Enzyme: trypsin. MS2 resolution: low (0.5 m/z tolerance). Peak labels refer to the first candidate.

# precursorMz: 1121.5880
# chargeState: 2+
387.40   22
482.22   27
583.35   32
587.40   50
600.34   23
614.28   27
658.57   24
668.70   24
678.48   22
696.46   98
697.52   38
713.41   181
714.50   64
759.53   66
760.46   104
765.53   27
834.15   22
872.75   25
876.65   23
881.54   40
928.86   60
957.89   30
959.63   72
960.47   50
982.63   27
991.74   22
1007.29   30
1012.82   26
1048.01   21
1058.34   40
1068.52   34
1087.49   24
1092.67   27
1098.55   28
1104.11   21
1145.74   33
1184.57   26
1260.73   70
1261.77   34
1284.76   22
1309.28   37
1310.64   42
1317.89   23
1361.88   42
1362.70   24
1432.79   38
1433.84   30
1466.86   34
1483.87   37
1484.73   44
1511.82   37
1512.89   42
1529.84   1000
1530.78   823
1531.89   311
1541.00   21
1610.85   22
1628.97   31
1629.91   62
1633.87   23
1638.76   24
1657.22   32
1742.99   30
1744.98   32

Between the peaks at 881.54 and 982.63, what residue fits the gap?
A difference of 101.09 is observed; it matches threonine (T), residue mass 101.05.

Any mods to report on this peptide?
Nope.

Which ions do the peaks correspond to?
b4-H2O at 482.22, y6 at 587.40, b5 at 614.28, y7 at 658.57, b6-NH3 at 696.46, b6-NH3 13C at 697.52, b6 at 713.41, b6 13C at 714.50, y8 at 759.53, y16(2+) at 765.53, b8 at 881.54, y10 at 959.63, y10 13C at 960.47, b9 at 982.63, y12 at 1145.74, b11 at 1184.57, y13 at 1260.73, y13 13C at 1261.77, y14 at 1361.88, y14 13C at 1362.70, y15 at 1432.79, y15 13C at 1433.84, b14 at 1483.87, y16-H2O at 1511.82, y16-NH3 at 1512.89, y16 at 1529.84, y16 13C at 1530.78, y17-H2O at 1610.85, y17 at 1628.97, b16-NH3 at 1638.76, y18 at 1742.99

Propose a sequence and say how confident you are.
AWEINVPATDSVSITAGNVVAK, probability 0.99

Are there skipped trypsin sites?
Missed sites: 0.

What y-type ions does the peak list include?
y6, y7, y8, y10, y12, y13, y14, y15, y16, y17 and y18.